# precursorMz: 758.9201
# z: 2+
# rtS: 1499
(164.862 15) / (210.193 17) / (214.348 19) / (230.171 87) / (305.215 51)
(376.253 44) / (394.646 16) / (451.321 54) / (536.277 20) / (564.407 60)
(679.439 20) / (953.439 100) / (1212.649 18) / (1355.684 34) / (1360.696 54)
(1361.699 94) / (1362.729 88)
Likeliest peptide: (+304.21)-AC(+57.02)STNDLK(+304.21), 99%
Formula: C51[13C]14H111N13[15N]4O21S; Precursor error: +2.9 ppm; Share of listed intensity explained: 44%; Cleavages seen: 5 of 7; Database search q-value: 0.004; From protein: Poly [ADP-ribose] polymerase 1 (Parp1, P11103); Location: 255-262
Ion assignments: 305.22 is tag ion, 376.25 is b1, 451.32 is y1, 536.28 is b2, 564.41 is y2, 679.44 is y3, 953.44 is b6

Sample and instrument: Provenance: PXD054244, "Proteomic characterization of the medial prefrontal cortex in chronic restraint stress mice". Organism: Mus musculus. Sample details: material: medial prefrontal cortex. Digestion of the proteins employed trypsin. Data were collected on Orbitrap Fusion Lumos.